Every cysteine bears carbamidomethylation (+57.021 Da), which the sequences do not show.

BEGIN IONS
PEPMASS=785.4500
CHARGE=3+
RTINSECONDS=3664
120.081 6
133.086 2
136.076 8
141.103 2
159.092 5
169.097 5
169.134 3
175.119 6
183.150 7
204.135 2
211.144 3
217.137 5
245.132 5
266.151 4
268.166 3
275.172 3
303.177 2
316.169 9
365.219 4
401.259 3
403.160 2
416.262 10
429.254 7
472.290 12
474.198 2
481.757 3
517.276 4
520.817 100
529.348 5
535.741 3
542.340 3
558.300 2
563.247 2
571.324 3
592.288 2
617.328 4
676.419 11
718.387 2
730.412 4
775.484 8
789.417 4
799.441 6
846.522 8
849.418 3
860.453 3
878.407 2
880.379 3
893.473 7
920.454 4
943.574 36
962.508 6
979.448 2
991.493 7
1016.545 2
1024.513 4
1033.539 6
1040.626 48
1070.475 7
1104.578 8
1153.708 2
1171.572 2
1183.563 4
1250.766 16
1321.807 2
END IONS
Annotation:
  175.119 y1 +R
  416.262 y4 +GLA
  529.348 y5 +L
  676.419 y6 +F
  775.484 y7 +V
  846.522 y8 +A
  943.574 y9 +P
  472.290 y9++
  1040.626 y10 +P
  520.817 y10++
  1153.708 y11 +L
  1250.766 y12 +P
  1321.807 y13 +A
  245.132 b2 +IM
  316.169 b3 +A
  429.254 b4 +L
  542.340 b5 +I
  799.441 b7 +EQ
  962.508 b8 +Y
  1033.539 b9 +A
  1104.578 b10 +A
  217.137 a2
  401.259 a4
  141.103 int(AP-CO)
  169.097 int(AP)
  183.150 int(PL-CO)
  211.144 int(PL)
  266.151 int(PPA)
  268.166 int(PAV)
  365.219 int(PPAV)
  120.081 imm F
  136.076 imm Y
Peptide candidates:
#1 IMALIEQYAAPLPPAVFLGLAR	0.99
PTMs: none
Theoretical neutral mass: 2353.3232 Da
Precursor mass error: +2.1 ppm
Species: Homo sapiens
Order taken from the database: I1-M2, E6-Q7, G19-A21
Probable second peptide in the scan: DGTTHQTSLELFMYLNEVAGK, charge 3, m/z 785.38; its peaks: y2 204.135, y3 275.172, y6 617.328, y7 730.412, y8 893.473, y9 1024.513, b10 1070.475, b11 1183.563

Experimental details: Material from Homo sapiens was analysed. The fragments were produced by HCD.